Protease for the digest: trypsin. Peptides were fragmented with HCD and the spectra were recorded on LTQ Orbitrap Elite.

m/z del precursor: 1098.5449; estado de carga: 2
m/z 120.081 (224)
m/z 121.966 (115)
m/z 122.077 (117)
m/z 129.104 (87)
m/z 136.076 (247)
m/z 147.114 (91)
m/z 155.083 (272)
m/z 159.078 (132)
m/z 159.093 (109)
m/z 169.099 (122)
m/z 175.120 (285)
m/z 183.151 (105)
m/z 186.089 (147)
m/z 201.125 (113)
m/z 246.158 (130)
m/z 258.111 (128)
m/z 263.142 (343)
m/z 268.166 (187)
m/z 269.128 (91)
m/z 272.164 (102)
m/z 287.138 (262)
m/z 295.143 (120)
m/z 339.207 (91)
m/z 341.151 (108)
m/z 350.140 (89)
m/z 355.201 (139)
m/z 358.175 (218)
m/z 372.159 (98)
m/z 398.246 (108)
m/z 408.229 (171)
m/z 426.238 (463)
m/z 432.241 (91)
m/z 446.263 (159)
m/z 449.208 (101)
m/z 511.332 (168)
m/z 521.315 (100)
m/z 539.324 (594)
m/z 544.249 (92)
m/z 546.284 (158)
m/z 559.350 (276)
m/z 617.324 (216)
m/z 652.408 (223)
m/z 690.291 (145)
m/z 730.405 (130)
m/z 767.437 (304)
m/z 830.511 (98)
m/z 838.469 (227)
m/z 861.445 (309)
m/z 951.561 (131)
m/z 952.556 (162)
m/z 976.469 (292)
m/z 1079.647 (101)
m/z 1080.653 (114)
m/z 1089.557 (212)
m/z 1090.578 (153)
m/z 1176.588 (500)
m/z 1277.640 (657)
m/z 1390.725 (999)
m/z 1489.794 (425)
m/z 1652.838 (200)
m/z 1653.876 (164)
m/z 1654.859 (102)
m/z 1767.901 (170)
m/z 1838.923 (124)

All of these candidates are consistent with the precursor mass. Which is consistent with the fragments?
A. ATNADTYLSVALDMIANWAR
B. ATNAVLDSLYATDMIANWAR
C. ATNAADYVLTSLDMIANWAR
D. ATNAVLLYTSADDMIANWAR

C, sequence ATNAADYVLTSLDMIANWAR.

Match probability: 0.99
What each peak is: 136.076 [Y immonium], 155.083 [b2-H2O], 159.093 [W immonium], 175.120 [y1], 186.089 [internal NA], 201.125 [internal SL], 246.158 [y2], 258.111 [internal AAD], 263.142 [internal YV], 269.128 [b3-H2O], 287.138 [b3], 341.151 [b4-NH3], 350.140 [internal ADY], 358.175 [b4], 432.241 [y3], 449.208 [internal ADYV], 546.284 [y4], 617.324 [y5], 730.405 [y6], 861.445 [y7], 976.469 [y8], 1089.557 [y9], 1176.588 [y10], 1277.640 [y11], 1390.725 [y12], 1489.794 [y13], 1767.901 [y15], 1838.923 [y16]